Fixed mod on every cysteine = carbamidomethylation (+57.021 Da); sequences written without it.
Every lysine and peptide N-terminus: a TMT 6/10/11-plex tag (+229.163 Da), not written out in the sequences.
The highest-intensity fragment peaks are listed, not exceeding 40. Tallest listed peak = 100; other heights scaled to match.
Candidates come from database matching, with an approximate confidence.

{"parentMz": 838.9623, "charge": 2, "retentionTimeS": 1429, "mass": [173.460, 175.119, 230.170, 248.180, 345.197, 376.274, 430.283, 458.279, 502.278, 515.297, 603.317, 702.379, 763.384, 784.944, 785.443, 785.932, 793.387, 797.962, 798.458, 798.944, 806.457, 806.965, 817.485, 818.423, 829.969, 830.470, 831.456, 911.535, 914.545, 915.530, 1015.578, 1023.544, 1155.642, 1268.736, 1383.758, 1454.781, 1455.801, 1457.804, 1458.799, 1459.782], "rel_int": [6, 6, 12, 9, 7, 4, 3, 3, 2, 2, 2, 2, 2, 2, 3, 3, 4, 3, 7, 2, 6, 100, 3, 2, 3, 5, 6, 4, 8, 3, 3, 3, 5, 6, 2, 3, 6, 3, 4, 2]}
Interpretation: DLGM[+15.9949]TVLVSQVNR
Certainty: 99%
Modifications: oxidation on M4; Formula: C68[13C]4H126N19[15N]O23S; Calculated monoisotopic mass: 1675.9130 Da; Precursor error: -1.8 ppm; Matched intensity: 67%; Observed mass: 1675.910 Da
Fragment ions: precursor-CH4SO²⁺ (806.965), intact tag (230.170), y(8) (914.545), y(7)-NH3 (798.458), b(1) (345.197), y(1) (175.119), y(11)-CH4SO (1155.642), precursor-H2O²⁺ M+1 (830.470), b(7)-CH4SO (911.535), precursor-H2O²⁺ (829.969), a(2) (430.283), b(2) (458.279), y(9) (1015.578), b(5) (763.384), y(6) (702.379), b(3) (515.297), y(5) (603.317)

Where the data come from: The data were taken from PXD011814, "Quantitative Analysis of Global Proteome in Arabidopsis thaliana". The sample under study is from Arabidopsis thaliana. Digest: trypsin. Spectra were recorded on Q Exactive using HCD fragmentation.